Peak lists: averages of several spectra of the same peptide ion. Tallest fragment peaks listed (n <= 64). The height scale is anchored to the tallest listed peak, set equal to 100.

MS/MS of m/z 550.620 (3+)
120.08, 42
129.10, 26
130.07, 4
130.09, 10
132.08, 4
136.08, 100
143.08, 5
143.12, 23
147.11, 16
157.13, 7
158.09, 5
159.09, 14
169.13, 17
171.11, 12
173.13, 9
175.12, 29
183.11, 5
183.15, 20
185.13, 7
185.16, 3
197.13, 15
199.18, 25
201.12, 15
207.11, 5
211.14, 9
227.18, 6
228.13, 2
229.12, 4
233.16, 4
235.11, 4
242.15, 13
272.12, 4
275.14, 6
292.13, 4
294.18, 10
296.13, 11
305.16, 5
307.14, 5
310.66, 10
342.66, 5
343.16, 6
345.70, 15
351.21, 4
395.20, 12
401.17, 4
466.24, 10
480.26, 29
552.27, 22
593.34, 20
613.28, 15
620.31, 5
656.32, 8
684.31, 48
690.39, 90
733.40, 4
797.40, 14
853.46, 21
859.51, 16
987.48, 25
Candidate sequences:
  SAHVAM(+15.99)ALYPLSAFR, 99%
Calculated monoisotopic mass: 1648.8395 Da
Matched intensity: 68%
Bonds covered: 10 of 14
Protein match: 2-methylisocitrate lyase (prpB, P77541)
Order not fixed by the main ion series: S1-H3, S12-F14
Interpreted peaks: {"y1": 175.12, "y4": 480.26, "y5": 593.34, "y6": 690.39, "y6++": 345.70, "y7": 853.46, "b3": 296.13, "b4": 395.20, "b5": 466.24, "b6": 613.28, "b6++": 307.14, "b7": 684.31, "b7++": 342.66, "b8": 797.40, "y1-NH3": 158.09, "y2-NH3": 305.16, "b8-CH4SO": 733.40, "b12-H2O++": 620.31, "a7": 656.32, "internal VA-CO": 143.12, "internal AL-CO": 157.13, "internal VA": 171.11, "internal LS-CO": 173.13, "internal LS-H2O": 183.11, "internal PL-CO": 183.15, "internal AL": 185.13, "internal LS": 201.12, "internal PL": 211.14, "F immonium": 120.08, "Y immonium": 136.08}

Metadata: Organism: Escherichia coli. The data were collected using HCD fragmentation.